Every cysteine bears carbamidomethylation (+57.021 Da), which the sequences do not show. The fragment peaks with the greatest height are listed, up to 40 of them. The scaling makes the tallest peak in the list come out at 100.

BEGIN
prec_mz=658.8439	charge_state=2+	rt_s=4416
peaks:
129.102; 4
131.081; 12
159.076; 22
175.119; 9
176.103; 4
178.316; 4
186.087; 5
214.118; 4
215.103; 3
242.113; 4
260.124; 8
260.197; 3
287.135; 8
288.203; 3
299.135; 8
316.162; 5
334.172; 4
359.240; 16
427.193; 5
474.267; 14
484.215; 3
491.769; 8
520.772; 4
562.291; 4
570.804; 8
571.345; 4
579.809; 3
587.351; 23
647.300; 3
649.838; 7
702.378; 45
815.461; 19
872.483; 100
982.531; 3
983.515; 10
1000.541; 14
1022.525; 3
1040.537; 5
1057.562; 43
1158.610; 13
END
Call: SATGQGLDLDALR (75%); alternatively SATGQGLDLDAIR (25%)
Mass alone cannot separate the I and L versions.
Neutral mass: 1315.673 Da
Fragment ions for the leading candidate:
175.119: y1 +R
288.203: y2 +L
359.240: y3 +A
474.267: y4 +D
587.351: y5 +L
702.378: y6 +D
815.461: y7 +L
872.483: y8 +G
1000.541: y9 +Q
1057.562: y10 +G
1158.610: y11 +T
579.809: y11^2
159.076: b2 +SA
260.124: b3 +T
982.531: y9-H2O
983.515: y9-NH3
491.769: y9-H2O^2
1040.537: y10-NH3
520.772: y10-NH3^2
570.804: y11-H2O^2
242.113: b3-H2O
299.135: b4-H2O
427.193: b5-H2O
484.215: b6-H2O
131.081: a2
649.838: parent-H2O^2
186.087: internal-GQ
287.135: internal-TGQ

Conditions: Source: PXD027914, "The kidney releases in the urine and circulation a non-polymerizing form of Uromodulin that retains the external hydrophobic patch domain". Recorded for this sample: organism: Homo sapiens; method: Orbitrap Fusion Lumos, trypsin digest, EThcD. The proteins underwent trypsin digestion. Fragmentation = HCD.